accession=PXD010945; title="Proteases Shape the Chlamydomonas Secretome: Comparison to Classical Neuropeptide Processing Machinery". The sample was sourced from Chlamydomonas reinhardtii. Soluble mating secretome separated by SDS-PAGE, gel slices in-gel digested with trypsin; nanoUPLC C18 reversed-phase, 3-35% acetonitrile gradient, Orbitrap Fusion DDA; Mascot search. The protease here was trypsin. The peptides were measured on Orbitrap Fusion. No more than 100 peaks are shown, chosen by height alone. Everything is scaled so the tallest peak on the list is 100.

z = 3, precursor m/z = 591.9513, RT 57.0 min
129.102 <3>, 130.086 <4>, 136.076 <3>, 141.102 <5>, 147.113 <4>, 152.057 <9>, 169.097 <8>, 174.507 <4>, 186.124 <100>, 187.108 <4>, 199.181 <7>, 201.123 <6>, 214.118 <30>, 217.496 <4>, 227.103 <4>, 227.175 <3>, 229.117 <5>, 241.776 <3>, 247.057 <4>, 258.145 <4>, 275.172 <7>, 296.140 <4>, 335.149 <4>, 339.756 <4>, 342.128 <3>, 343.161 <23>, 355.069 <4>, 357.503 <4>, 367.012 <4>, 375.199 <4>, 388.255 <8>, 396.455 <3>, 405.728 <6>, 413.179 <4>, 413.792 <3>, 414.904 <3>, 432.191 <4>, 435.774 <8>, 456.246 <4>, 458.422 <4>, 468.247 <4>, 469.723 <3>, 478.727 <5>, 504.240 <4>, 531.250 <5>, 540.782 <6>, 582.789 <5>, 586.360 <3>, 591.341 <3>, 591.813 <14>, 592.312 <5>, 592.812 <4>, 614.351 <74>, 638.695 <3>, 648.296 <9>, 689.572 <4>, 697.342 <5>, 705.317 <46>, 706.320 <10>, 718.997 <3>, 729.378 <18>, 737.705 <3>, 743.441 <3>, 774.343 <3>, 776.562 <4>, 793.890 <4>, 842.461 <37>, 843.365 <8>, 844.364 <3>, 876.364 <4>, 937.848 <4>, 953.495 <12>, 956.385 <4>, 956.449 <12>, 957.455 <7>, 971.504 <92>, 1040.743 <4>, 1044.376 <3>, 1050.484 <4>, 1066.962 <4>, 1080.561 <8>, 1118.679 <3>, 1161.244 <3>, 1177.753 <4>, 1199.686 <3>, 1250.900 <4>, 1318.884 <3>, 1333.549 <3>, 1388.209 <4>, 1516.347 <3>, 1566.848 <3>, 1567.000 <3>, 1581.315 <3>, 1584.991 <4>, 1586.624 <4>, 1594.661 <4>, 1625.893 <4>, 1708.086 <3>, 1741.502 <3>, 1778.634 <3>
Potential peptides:
- TPQHYSELLGGSEEAR (probable)
Calculated monoisotopic mass: 1772.8329 Da
Precursor error: -0.5 ppm
Share of listed intensity explained: 14%
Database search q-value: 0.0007
Protein: tRNA (guanine(9)-N(1))-methyltransferase (CHLRE_06g278500v5, A0A2K3DPJ9)
Taxon: Chlamydomonas reinhardtii
Precursor neutral mass: 1772.832 Da
Residues whose order the peaks leave open: T1-E7, E14-R16
Fragment matches: imm. Y 136.076, y5²⁺ 296.140, y3 375.199, b7-H2O²⁺ 413.179, b8-H2O²⁺ 469.723, b8²⁺ 478.727, y4 504.240, y6 648.296, y7 705.317, y7 13C 706.320, b7 843.365, b7 13C 844.364, b8 956.449, b8 13C 957.455